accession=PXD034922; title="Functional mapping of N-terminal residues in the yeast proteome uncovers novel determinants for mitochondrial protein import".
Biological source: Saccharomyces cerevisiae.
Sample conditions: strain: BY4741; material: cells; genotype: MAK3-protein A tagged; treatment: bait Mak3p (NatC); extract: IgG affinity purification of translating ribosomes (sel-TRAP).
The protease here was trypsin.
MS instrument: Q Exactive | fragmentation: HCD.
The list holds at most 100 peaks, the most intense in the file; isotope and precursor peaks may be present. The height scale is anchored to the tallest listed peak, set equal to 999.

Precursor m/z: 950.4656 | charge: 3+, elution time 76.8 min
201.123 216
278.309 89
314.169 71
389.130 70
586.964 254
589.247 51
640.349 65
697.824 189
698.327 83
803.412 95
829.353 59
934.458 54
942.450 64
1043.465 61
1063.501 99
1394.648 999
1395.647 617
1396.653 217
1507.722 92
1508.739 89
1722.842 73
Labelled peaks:
* 640.349 = y5
* 803.412 = y6 +Y
* 934.458 = y7 +M
* 1063.501 = y8 +E
* 1394.648 = y11 +PSF
* 697.824 = y11^2
* 1507.722 = y12 +L
* 201.123 = b2 +SL
* 589.247 = b6
* 314.169 = internal-VVD
* 389.130 = internal-TDGD
* 698.327 = y11^2 M+1
* 1395.647 = y11 M+1
* 1396.653 = y11 M+2
Possible identities: {"SLTDGDINNVVDVLPSFEMYNTLHR": "90%"}
Molecular formula: C124H193N33O42S; Calculated mass: 2848.3702 Da; Mass error: +1.7 ppm; Share of listed intensity explained: 81%; Bond coverage: 8 of 24; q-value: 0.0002; Source protein: Ubiquitin ligase-binding protein BUL1 (BUL1, P48524); Residues: 118-142; Observed mass: 2848.375 Da